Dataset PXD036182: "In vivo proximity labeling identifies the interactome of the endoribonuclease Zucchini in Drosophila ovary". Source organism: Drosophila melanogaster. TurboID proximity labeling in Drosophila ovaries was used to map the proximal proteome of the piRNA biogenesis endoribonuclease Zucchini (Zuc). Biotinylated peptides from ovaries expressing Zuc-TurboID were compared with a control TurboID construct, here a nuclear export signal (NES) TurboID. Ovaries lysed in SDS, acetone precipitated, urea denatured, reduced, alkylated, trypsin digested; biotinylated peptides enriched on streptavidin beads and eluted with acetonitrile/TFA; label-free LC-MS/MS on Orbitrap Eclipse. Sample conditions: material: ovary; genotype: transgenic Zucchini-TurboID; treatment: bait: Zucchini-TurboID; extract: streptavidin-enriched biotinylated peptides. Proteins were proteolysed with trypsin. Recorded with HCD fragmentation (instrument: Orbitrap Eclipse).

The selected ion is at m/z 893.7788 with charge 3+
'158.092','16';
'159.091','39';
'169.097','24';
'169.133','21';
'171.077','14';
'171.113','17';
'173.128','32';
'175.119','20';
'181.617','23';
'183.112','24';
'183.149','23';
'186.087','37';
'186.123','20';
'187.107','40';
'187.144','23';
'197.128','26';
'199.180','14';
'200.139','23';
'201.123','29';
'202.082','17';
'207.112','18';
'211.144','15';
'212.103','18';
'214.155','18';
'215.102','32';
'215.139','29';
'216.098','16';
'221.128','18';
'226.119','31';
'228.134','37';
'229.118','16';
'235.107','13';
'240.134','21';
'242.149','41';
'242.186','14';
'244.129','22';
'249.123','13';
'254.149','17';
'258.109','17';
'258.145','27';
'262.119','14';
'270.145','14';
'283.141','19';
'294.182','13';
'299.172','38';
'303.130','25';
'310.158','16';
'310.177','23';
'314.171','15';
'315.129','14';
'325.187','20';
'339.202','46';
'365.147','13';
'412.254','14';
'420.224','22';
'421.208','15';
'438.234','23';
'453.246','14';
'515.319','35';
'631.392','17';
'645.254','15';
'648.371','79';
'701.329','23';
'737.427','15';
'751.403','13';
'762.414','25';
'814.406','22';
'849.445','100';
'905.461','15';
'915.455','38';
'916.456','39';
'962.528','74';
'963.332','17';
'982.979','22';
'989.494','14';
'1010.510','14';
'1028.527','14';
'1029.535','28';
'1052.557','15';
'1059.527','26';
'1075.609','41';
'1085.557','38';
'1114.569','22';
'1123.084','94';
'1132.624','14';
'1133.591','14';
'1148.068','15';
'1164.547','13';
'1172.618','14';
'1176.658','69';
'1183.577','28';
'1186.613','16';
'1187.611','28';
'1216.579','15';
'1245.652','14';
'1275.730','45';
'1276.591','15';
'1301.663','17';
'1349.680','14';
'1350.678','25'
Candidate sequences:
#1 [Carbamidomethyl]-AGEC[Carbamidomethyl]TEEEVDKVVTIISNPLQYK, moderate
Precursor neutral mass: 2678.315 Da
Peak identities: 310.18 y2+; 438.23 y3+; 648.37 y5+; 762.41 y6+; 849.45 y7+; 962.53 y8+; 1075.61 y9+; 1176.66 y10+; 1275.73 y11+; 1052.56 y18++; 186.09 b2+; 315.13 b3+; 963.33 b8+; 420.22 y3-H2O+; 421.21 y3-NH3+; 158.09 a2+; 325.19 int(NPL); 339.20 int(PLQ); 453.25 int(NPLQ)